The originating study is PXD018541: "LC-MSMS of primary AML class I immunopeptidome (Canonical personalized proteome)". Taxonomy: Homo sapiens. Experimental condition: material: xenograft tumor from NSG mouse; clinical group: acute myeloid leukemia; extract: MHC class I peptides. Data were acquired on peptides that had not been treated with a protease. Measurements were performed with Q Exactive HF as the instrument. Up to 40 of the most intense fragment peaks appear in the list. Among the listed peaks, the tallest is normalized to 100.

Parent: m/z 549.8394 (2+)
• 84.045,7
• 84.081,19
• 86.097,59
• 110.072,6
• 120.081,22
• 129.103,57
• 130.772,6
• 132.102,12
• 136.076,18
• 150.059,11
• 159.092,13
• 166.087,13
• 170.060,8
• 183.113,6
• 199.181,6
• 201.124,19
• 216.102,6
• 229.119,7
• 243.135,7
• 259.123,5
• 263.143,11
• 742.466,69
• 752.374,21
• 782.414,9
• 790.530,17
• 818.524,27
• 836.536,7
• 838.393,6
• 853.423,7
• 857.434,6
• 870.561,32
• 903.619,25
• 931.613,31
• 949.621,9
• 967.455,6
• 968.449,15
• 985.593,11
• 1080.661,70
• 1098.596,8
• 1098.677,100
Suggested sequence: EVKPRILLM (98%)
Modified residues: none; Elemental formula: C50H91N13O12S; Explained intensity: 51%; Cleavages seen: 4 of 8; Taxon: Homo sapiens; Measured neutral mass: 1097.664 Da; Order not fixed by the main ion series: E1-V2, P4-L7
Fragment annotation:
imm(E-H2O): 84.045
imm(K-NH3): 84.081
imm(L/I): 86.097
y1: 150.059
a2: 201.124
b2: 229.119
y2: 263.143
y6: 742.466
b7-H2O: 818.524
b7: 836.536
y7: 870.561
b8-H2O: 931.613
b8: 949.621
precursor: 1098.677